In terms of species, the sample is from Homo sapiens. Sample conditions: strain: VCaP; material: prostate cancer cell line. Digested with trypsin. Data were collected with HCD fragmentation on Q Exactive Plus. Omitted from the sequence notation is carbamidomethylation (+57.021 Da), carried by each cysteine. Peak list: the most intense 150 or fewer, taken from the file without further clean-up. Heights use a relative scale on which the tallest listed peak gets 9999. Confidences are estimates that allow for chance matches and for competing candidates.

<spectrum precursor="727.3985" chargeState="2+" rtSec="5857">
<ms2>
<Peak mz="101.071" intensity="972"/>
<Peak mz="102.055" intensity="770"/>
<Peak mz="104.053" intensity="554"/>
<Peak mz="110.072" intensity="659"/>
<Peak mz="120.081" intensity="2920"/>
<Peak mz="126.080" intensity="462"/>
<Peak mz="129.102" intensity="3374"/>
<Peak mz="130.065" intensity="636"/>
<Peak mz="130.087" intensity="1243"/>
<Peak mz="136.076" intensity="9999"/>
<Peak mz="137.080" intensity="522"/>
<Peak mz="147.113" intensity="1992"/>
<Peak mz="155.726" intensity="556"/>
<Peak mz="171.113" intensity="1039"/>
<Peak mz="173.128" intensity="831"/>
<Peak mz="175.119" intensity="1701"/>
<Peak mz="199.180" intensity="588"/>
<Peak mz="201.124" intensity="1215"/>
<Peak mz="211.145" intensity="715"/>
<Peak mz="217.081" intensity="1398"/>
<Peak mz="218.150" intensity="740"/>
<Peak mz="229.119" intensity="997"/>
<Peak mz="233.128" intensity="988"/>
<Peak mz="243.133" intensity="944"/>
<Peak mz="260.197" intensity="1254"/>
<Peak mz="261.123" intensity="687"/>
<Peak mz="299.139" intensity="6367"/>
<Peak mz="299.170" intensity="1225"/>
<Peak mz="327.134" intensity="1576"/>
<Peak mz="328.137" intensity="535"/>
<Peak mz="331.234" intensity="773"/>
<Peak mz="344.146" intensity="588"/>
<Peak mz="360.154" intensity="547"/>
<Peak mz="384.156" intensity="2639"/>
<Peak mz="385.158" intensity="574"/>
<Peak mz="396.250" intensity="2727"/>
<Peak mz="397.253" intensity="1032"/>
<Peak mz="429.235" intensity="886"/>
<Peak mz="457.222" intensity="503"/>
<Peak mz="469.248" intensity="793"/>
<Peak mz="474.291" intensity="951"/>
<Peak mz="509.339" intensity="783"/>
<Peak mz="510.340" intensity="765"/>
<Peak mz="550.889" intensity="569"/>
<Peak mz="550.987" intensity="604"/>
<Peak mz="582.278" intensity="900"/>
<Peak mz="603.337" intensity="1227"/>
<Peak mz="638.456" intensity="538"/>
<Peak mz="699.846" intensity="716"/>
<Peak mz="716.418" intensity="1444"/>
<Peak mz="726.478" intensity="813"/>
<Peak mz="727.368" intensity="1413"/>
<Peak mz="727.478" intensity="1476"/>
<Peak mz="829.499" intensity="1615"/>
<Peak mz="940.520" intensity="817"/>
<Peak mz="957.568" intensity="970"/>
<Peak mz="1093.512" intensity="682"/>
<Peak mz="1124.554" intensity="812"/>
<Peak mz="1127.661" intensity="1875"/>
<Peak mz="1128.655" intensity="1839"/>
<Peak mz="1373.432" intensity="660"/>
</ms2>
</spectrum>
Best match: YYGLQILEN[Deamidated]VIK
How sure: probable
Calculated mass: 1452.7864 Da | Error: -2.7 ppm | Explained intensity: 58% | Bonds covered: 9 of 11 | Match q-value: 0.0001 | Protein's organism: Homo sapiens | Neutral mass: 1452.782 Da | Order not shown by the fragments: N9-V10
Ion assignments: 101.071: imm Q | 102.055: imm E | 129.102: y1-H2O | 130.087: y1-NH3 | 136.076: imm Y | 137.080: imm Y 13C | 147.113: y1 | 171.113: int(GL) | 243.133: int(LE) | 260.197: y2 | 299.139: a2 | 299.170: int(GLQ) | 327.134: b2 | 328.137: b2 13C | 344.146: int(EN[Deamidated]V) | 384.156: b3 | 385.158: b3 13C | 474.291: y4 | 603.337: y5 | 716.418: y6 | 829.499: y7 | 940.520: y8-NH3 | 957.568: y8 | 1127.661: y10 | 1128.655: y10 13C